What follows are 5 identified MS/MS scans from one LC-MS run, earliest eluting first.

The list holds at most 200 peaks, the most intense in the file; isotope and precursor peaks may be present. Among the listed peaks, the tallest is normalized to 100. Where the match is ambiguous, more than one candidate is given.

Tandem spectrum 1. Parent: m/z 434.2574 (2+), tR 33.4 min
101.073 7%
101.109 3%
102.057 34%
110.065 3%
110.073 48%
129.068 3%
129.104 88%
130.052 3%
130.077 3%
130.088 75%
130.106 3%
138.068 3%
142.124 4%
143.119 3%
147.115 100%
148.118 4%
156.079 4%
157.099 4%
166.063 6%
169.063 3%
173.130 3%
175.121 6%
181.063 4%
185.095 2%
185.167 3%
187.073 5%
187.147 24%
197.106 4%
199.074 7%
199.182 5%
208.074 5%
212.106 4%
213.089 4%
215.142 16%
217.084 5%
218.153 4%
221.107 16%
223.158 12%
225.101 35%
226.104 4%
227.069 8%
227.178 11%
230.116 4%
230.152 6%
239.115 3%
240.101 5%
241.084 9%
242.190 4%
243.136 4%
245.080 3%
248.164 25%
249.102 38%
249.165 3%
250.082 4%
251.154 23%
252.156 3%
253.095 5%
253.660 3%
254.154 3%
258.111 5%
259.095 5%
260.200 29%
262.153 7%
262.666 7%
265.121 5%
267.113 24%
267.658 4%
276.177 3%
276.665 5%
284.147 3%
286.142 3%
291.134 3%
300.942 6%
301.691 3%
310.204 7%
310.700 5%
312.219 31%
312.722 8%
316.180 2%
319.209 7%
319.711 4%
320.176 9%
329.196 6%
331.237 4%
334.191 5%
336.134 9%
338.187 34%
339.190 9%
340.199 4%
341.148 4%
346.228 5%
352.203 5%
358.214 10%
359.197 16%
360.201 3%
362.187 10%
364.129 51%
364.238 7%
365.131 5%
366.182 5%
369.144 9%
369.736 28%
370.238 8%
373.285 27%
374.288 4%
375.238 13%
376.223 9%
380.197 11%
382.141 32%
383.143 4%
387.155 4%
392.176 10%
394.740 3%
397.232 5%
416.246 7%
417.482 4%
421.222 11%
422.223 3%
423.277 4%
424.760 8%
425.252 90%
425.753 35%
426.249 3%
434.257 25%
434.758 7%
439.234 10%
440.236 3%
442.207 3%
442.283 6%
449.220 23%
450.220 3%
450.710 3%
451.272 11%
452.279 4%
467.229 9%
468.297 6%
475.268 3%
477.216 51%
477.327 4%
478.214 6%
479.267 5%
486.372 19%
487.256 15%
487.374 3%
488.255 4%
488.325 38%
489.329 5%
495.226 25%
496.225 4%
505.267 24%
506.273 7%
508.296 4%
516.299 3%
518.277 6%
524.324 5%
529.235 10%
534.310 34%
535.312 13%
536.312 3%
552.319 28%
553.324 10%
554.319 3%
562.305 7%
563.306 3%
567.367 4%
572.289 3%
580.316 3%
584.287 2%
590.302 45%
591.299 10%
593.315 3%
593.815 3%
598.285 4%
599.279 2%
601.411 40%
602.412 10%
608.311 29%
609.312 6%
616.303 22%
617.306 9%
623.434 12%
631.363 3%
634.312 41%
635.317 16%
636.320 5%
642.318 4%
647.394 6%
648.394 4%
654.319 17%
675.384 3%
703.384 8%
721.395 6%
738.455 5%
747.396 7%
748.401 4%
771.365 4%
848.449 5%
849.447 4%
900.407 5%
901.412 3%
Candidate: EDHILLK
Confidence: 99%
Annotated peaks: 101.109 imm(K), 102.057 a1, 110.073 imm(H), 129.104 y1-H2O, 130.088 y1-NH3, 147.115 y1, 148.118 y1 isotope, 199.182 int(IL-CO), 217.084 a2, 223.158 int(HI-CO), 225.101 int(DH-CO), 226.104 int(DH-CO) isotope, 227.069 b2-H2O, 227.178 int(IL), 242.190 y2-H2O, 245.080 b2, 251.154 int(HI), 252.156 int(HI) isotope, 253.095 int(DH), 260.200 y2, 312.219 y5++, 312.722 y5++ isotope, 364.129 b3-H2O, 364.238 int(HIL), 365.131 b3-H2O isotope, 366.182 int(DHI), 369.736 y6++, 370.238 y6++ isotope, 373.285 y3, 374.288 y3 isotope, 382.141 b3, 383.143 b3 isotope, 425.252 parent-H2O++, 425.753 parent-H2O++ isotope, 434.257 parent++, 434.758 parent++ isotope, 467.229 a4, 477.216 b4-H2O, 477.327 int(HILL), 479.267 int(DHIL), 486.372 y4, 487.374 y4 isotope, 495.226 b4, 496.225 b4 isotope, 580.316 a5, 590.302 b5-H2O, 608.311 b5, 609.312 b5 isotope, 623.434 y5, 703.384 b6-H2O, 721.395 b6, 738.455 y6
Further peaks fit a co-eluting peptide: IEGVEELHGC(+57.02)R (3+), giving 175.121 y1, 243.136 b2, 392.176 y3, 529.235 y4, 642.318 y5, 771.365 y6, 900.407 y7

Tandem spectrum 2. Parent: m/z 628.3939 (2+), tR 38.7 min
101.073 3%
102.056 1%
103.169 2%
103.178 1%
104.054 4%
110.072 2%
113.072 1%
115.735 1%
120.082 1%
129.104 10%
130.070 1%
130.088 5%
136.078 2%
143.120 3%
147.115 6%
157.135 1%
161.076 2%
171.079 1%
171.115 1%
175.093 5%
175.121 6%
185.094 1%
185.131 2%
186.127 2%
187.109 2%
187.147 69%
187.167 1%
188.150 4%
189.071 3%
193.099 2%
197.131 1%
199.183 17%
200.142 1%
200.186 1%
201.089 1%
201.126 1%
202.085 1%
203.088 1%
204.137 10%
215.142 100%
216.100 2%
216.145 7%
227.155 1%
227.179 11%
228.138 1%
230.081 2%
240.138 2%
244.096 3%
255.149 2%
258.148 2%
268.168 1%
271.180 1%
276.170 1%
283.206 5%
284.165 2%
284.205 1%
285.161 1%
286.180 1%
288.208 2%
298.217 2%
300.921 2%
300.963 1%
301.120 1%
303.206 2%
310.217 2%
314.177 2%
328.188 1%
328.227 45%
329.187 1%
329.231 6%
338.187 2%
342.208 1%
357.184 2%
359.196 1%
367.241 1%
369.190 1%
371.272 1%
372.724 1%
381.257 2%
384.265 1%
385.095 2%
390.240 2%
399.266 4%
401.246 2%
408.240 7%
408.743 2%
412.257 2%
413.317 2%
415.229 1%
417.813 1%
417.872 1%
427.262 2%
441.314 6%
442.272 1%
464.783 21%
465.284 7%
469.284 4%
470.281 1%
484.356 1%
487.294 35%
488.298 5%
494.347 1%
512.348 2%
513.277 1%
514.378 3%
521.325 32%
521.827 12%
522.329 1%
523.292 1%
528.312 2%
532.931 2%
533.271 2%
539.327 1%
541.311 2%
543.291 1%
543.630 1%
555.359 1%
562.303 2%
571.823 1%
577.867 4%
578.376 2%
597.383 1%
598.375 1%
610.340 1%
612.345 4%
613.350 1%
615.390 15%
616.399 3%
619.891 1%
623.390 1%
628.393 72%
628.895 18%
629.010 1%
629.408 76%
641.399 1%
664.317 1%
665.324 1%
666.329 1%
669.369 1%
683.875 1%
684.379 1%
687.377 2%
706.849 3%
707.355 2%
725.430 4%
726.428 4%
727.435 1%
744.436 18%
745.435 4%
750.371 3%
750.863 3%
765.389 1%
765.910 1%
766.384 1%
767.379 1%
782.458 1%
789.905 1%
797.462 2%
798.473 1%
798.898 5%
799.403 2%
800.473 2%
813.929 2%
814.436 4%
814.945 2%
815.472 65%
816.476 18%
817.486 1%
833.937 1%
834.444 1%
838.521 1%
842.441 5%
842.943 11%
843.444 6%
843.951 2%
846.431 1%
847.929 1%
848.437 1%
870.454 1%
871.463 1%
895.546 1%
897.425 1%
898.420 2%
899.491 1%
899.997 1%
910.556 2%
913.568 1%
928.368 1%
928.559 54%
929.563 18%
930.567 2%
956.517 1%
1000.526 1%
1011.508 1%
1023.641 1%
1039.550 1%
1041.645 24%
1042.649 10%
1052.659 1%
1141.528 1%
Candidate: TLIIAEKPSVGK
Confidence: 99%
Annotated peaks: 102.056 imm(E), 129.104 y1-H2O, 130.088 y1-NH3, 147.115 y1, 157.135 int(IA-CO), 185.094 int(PS), 185.131 int(IA), 186.127 y2-H2O, 187.109 y2-NH3, 187.147 a2, 188.150 a2 isotope, 197.131 b2-H2O, 199.183 int(LI-CO), 200.186 int(LI-CO) isotope, 201.089 int(AE), 204.137 y2, 215.142 b2, 216.145 b2 isotope, 227.179 int(LI), 240.138 int(EK-H2O), 258.148 int(EK), 284.165 int(PSV), 286.180 y3-NH3, 298.217 int(IIA), 303.206 y3, 310.217 b3-H2O, 314.177 int(IAE), 328.227 b3, 329.187 int(AEK), 329.231 b3 isotope, 372.724 y7++, 390.240 y4, 408.240 y8++, 408.743 y8++ isotope, 413.317 a4, 427.262 int(IIAE), 441.314 b4, 442.272 int(IAEK), 464.783 y9++, 465.284 y9++ isotope, 469.284 y5-H2O, 484.356 a5, 487.294 y5, 488.298 y5 isotope, 512.348 b5, 521.325 y10++, 521.827 y10++ isotope, 522.329 y10++ 2nd isotope, 577.867 y11++, 597.383 y6-H2O, 615.390 y6, 616.399 y6 isotope, 623.390 b6-H2O, 628.393 parent++, 628.895 parent++ isotope, 641.399 b6, 744.436 y7, 745.435 y7 isotope, 797.462 y8-H2O, 815.472 y8, 816.476 y8 isotope, 817.486 y8 2nd isotope, 910.556 y9-H2O, 928.559 y9, 929.563 y9 isotope, 930.567 y9 2nd isotope, 1023.641 y10-H2O, 1041.645 y10, 1042.649 y10 isotope, 1052.659 b10

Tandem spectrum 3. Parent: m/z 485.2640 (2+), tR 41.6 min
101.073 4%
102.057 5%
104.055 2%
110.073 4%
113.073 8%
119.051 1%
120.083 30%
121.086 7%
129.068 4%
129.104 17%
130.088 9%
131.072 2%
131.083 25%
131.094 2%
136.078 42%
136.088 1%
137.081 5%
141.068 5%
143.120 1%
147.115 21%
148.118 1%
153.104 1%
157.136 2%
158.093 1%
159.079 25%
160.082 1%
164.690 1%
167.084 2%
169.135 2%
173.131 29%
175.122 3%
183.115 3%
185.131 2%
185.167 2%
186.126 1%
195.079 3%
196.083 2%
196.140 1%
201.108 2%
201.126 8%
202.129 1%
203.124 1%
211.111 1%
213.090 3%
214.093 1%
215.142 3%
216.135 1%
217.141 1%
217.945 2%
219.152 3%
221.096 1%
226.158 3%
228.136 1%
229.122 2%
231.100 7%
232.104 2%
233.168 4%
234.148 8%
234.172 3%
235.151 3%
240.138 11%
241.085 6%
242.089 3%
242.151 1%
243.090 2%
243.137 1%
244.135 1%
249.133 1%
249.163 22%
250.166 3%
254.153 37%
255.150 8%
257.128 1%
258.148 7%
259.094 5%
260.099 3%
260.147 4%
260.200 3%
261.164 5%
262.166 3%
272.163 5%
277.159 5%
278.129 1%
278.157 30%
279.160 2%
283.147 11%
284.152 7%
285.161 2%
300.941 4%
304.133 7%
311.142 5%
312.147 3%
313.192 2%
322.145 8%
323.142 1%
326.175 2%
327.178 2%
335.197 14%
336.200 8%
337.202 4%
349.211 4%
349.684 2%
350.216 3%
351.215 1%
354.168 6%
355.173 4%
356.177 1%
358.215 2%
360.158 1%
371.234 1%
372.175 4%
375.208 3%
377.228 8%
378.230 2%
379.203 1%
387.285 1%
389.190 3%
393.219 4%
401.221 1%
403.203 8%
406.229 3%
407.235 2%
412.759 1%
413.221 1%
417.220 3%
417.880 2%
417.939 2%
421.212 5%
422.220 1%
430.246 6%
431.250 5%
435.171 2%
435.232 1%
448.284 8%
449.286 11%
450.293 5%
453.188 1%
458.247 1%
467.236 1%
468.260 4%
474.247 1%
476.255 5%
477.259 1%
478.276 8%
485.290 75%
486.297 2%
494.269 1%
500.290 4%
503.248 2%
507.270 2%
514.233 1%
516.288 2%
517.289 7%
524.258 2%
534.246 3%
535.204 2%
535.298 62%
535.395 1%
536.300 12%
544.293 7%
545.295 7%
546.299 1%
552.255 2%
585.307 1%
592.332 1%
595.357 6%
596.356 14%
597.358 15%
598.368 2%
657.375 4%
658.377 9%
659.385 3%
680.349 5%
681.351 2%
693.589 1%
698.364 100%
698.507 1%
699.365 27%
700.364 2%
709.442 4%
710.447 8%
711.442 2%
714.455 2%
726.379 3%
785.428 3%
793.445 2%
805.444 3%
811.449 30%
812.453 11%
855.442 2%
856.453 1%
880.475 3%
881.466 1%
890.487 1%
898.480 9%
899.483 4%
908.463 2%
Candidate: ASLYGTVMK
Confidence: 99%
Annotated peaks: 104.055 imm(M), 129.104 y1-H2O, 130.088 y1-NH3, 131.083 a2, 131.094 y1-NH3 isotope, 136.078 imm(Y), 137.081 imm(Y) isotope, 141.068 b2-H2O, 147.115 y1, 148.118 y1 isotope, 159.079 b2, 160.082 b2 isotope, 173.131 int(SL-CO), 183.115 int(SL-H2O), 201.126 int(SL), 202.129 int(SL) isotope, 221.096 int(YG), 240.138 int(GTV-H2O), 249.163 int(LY-CO), 250.166 int(LY-CO) isotope, 254.153 b3-H2O, 258.148 int(GTV), 260.147 y2-H2O, 272.163 b3, 277.159 int(LY), 278.157 y2, 279.160 y2 isotope, 304.133 int(YGT-H2O), 322.145 int(YGT), 349.684 y6++, 377.228 y3, 378.230 y3 isotope, 389.190 int(GTVM), 406.229 y7++, 407.235 a4, 417.220 b4-H2O, 421.212 int(SLYG), 435.232 b4, 476.255 parent-H2O++, 478.276 y4, 517.289 y5-H2O, 535.298 y5, 536.300 y5 isotope, 680.349 y6-H2O, 681.351 y6-H2O isotope, 698.364 y6, 699.365 y6 isotope, 700.364 y6 2nd isotope, 793.445 y7-H2O, 811.449 y7, 812.453 y7 isotope, 880.475 y8-H2O, 898.480 y8, 899.483 y8 isotope

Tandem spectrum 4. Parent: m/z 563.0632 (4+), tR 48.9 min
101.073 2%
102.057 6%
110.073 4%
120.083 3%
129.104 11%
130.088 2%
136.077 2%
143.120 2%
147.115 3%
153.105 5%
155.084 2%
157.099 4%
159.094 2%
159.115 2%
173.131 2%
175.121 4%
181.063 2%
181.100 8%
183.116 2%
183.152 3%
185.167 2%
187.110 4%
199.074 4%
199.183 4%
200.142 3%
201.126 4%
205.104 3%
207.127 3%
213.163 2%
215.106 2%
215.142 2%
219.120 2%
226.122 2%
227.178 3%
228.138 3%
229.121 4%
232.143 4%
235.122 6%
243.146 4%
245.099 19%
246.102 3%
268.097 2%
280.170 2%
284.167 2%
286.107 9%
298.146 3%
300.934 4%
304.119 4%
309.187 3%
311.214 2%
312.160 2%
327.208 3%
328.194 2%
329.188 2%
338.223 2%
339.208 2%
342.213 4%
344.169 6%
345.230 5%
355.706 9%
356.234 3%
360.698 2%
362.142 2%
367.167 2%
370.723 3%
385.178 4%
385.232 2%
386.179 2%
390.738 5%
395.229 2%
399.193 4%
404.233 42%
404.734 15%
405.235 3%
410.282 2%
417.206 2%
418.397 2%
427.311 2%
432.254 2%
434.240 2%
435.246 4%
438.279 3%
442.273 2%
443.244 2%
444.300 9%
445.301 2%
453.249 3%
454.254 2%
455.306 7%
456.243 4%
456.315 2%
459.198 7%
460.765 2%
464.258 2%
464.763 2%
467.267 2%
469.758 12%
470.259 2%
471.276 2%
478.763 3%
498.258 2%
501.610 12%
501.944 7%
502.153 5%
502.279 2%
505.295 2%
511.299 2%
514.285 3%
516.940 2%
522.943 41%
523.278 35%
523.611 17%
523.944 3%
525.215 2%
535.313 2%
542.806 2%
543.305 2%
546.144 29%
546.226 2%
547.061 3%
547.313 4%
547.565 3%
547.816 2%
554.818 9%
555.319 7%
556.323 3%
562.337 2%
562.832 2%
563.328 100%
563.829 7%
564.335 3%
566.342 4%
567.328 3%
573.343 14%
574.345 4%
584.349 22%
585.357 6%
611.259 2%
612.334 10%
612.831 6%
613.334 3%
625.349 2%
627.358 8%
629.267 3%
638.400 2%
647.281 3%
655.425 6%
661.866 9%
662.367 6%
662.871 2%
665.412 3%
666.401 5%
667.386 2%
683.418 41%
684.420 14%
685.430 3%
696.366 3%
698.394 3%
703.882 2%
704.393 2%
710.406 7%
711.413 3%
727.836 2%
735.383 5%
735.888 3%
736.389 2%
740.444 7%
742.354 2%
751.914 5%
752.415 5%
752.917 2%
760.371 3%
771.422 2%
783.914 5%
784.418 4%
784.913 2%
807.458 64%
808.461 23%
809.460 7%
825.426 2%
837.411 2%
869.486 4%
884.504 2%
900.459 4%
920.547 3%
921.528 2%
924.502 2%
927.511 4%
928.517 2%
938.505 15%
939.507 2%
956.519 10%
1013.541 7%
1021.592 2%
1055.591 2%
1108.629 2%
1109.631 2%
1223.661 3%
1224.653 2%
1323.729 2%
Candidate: KNLVEVPM(+15.99)VDSTIPHEVIGR
Confidence: 99%
Annotated peaks: 102.057 imm(E), 110.073 imm(H), 175.121 y1, 185.167 int(LV-CO), 187.110 int(VD-CO), 200.142 int(NL-CO), 201.126 int(VE-CO), 207.127 int(PH-CO), 213.163 int(LV), 215.106 int(VD), 215.142 int(TI), 226.122 b2-NH3, 228.138 int(NL), 229.121 int(VE), 232.143 y2, 235.122 int(PH), 243.146 b2, 245.099 int(PM(+15.99)), 246.102 int(PM(+15.99)) isotope, 284.167 b5-NH3++, 286.107 int(DST-H2O), 304.119 int(DST), 327.208 int(NLV), 328.194 int(VEV), 338.223 b3-H2O, 339.208 b3-NH3, 342.213 b6++, 344.169 int(VPM(+15.99)), 345.230 y3, 355.706 y6++, 356.234 b3, 362.142 int(M(+15.99)VD), 390.738 b7++, 395.229 y7-H2O++, 404.233 y7++, 404.734 y7++ isotope, 405.235 y7++ 2nd isotope, 417.206 int(DSTI), 427.311 a4, 438.279 b4-NH3, 444.300 y4, 445.301 y4 isotope, 455.306 b4, 459.198 int(PM(+15.99)VD), 464.258 b8++, 464.763 b8++ isotope, 511.299 y9++, 522.943 y14+++, 523.278 y14+++ isotope, 523.611 y14+++ 2nd isotope, 523.944 y14+++ 3rd isotope, 547.061 parent-CH4SO++++, 547.313 parent-CH4SO++++ isotope, 547.565 parent-CH4SO++++ 2nd isotope, 547.816 parent-CH4SO++++ 3rd isotope, 554.818 y10++, 555.319 y10++ isotope, 566.342 b5-H2O, 573.343 y5, 574.345 y5 isotope, 584.349 b5, 585.357 b5 isotope, 612.334 y11++, 612.831 y11++ isotope, 613.334 y11++ 2nd isotope, 647.281 int(PM(+15.99)VDST), 655.425 a6, 661.866 y12++, 662.367 y12++ isotope, 662.871 y12++ 2nd isotope, 665.412 b6-H2O, 683.418 b6, 684.420 b6 isotope, 710.406 y6, 711.413 y6 isotope, 735.383 y13++, 735.888 y13++ isotope, 736.389 y13++ 2nd isotope, 751.914 y14-CH4SO++, 752.415 y14-CH4SO++ isotope, 752.917 y14-CH4SO++ 2nd isotope, 783.914 y14++, 784.418 y14++ isotope, 784.913 y14++ 2nd isotope, 807.458 y7, 808.461 y7 isotope, 809.460 y7 2nd isotope, 920.547 y8, 927.511 b8, 928.517 b8 isotope, 938.505 y17-H2O++, 1021.592 y9, 1108.629 y10, 1109.631 y10 isotope, 1223.661 y11, 1224.653 y11 isotope

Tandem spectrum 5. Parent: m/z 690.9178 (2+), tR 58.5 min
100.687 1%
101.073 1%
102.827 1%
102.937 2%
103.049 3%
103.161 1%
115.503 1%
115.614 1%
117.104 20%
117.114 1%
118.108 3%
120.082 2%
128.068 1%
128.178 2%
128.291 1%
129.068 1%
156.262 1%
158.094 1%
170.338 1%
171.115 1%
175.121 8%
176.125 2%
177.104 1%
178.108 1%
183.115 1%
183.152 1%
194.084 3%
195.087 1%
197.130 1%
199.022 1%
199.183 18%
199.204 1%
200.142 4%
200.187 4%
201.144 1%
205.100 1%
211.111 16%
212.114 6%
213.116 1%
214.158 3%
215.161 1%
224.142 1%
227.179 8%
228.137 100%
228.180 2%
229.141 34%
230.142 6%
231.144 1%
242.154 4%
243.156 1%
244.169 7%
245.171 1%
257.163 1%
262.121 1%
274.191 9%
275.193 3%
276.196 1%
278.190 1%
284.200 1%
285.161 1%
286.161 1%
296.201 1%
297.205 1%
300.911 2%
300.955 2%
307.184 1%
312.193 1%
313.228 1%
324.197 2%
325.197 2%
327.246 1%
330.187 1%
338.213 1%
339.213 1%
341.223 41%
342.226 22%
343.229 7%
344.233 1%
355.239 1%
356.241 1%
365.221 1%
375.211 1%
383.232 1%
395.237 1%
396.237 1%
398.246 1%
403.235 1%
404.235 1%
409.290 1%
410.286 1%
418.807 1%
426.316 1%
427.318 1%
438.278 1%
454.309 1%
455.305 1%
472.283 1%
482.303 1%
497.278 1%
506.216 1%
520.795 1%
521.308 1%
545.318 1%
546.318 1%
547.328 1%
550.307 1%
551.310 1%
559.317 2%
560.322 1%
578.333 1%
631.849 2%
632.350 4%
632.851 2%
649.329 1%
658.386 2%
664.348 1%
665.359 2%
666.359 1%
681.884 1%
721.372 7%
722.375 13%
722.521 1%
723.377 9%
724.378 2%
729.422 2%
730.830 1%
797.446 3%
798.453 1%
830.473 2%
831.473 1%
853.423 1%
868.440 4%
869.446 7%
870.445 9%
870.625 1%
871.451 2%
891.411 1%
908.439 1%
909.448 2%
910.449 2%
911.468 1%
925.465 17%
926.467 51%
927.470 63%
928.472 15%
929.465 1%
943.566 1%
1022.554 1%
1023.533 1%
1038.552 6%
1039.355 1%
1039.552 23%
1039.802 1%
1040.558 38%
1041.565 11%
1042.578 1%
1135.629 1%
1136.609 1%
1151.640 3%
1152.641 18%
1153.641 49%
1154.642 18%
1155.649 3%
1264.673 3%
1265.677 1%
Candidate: LINPLTAVSLDPK
Confidence: 90%
Annotated peaks: 199.183 a2, 200.187 a2 isotope, 227.179 b2, 228.180 b2 isotope, 244.169 y2, 245.171 y2 isotope, 313.228 a3, 324.197 b3-NH3, 341.223 b3, 438.278 b4, 472.283 y4, 559.317 y5, 560.322 y5 isotope, 658.386 y6, 729.422 y7, 830.473 y8, 831.473 y8 isotope, 943.566 y9
Further peaks fit a co-eluting peptide: VQLIGFGNFEVR (2+), giving 175.121 y1, 228.137 b2, 274.191 y2, 403.235 y3, 454.309 b4, 550.307 y4, 664.348 y5, 721.372 y6, 868.440 y7, 925.465 y8, 1038.552 y9, 1151.640 y10

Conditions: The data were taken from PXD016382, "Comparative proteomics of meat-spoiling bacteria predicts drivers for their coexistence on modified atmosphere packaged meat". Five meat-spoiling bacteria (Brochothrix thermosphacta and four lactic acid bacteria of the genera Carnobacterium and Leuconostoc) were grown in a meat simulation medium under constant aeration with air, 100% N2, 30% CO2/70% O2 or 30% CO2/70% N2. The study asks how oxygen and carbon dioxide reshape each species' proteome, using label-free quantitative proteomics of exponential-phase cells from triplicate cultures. The sample: material: bacterial cells; medium: meat simulation medium; time: exponential growth phase. Enzymatic digestion was performed using trypsin. Spectra from Q Exactive HF-X, fragmentation method HCD.